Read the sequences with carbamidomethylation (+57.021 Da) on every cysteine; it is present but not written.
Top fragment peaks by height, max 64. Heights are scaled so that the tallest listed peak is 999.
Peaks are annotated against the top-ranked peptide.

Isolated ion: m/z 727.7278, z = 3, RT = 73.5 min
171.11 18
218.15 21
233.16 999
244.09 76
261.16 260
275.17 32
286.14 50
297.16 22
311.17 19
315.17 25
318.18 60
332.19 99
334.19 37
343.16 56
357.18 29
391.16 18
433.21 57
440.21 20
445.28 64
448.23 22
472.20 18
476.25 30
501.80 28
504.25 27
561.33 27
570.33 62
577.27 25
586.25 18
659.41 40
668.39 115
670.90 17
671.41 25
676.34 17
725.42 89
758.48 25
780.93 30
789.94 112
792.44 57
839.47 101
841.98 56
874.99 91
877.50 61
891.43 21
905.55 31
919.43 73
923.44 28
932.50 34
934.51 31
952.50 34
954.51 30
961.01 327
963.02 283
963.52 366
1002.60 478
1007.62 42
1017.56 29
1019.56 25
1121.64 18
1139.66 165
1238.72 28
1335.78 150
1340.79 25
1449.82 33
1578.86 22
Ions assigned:
233.16: a2
1002.60: y10
961.01: y19++
261.16: b2
1139.66: y11
1335.78: y13
668.39: y13++
789.94: y15++
839.47: y16++
332.19: y4
874.99: y17++
725.42: y14++
244.09: internal EN
445.28: y5
570.33: y11++
318.18: b3
433.21: b4
343.16: internal VEN
286.14: internal LGD
659.41: y7
334.19: internal PVH
932.50: y18++
952.50: y19-NH3++
1449.82: y14
275.17: y3
905.55: y9
780.93: y15-H2O++
476.25: a5
1017.56: y20++
357.18: internal LGDA
501.80: y10++
1238.72: y12
504.25: b5
561.33: y11-H2O++
758.48: y8
315.17: y4-NH3
448.23: internal NPVH
1578.86: y15
218.15: y2
440.21: internal VENP
311.17: internal NPV
1121.64: y11-H2O
171.11: internal LG
Best hit: FLGDAVENPVHPFVTILGGAK (99%)
PTMs: none | Chemical formula: C102H157N25O28 | Precursor error: -0.6 ppm | Explained intensity: 76% | Stretches of unproven order: T15-I16, A20-K21

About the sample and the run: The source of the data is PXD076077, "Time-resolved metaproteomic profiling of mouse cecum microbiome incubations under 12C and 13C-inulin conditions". The enzyme used for digestion was trypsin. MS instrument: Orbitrap Fusion | fragmentation: HCD.